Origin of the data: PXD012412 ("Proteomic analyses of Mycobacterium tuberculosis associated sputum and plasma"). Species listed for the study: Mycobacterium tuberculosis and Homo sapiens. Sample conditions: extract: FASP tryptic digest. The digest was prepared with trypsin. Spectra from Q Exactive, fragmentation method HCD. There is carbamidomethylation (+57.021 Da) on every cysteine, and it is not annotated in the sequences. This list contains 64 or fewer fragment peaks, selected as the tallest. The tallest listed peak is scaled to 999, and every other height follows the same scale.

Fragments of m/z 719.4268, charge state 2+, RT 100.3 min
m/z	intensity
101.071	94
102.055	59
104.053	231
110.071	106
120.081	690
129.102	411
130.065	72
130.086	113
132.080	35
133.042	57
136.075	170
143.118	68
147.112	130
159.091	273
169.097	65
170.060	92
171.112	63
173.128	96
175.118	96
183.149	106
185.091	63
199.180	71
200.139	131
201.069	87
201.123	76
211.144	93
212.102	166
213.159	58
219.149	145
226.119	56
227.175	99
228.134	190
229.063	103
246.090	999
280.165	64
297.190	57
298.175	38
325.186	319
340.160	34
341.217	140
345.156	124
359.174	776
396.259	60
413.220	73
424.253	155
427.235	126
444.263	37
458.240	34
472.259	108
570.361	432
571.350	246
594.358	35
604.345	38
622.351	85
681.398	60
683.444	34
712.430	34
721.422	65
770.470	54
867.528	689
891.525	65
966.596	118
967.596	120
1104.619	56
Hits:
- MNLLVPSLPNLVK	99%
Modified residues: none
Monoisotopic mass: 1436.8425 Da
Mass error: -2.4 ppm
Taxon: Homo sapiens
Neutral mass: 1436.839 Da
Termini: one end was not made by the enzyme
Annotation:
| m/z | ion |
|---|---|
| 147.11 | y1 |
| 570.36 | y5 |
| 683.44 | y6 |
| 770.47 | y7 |
| 867.53 | y8 |
| 966.60 | y9 |
| 246.09 | b2 |
| 359.17 | b3 |
| 472.26 | b4 |
| 129.10 | y1-H2O |
| 130.09 | y1-NH3 |
| 229.06 | b2-NH3 |
| 444.26 | a4 |
| 280.17 | int. PSL-H2O |
| 298.18 | int. PSL |
| 325.19 | int. LPN |
| 341.22 | int. NLL |
| 424.25 | int. PNLV |
| 622.35 | int. PSLPNL |
| 104.05 | immonium M |
| 967.60 | y9 isotope |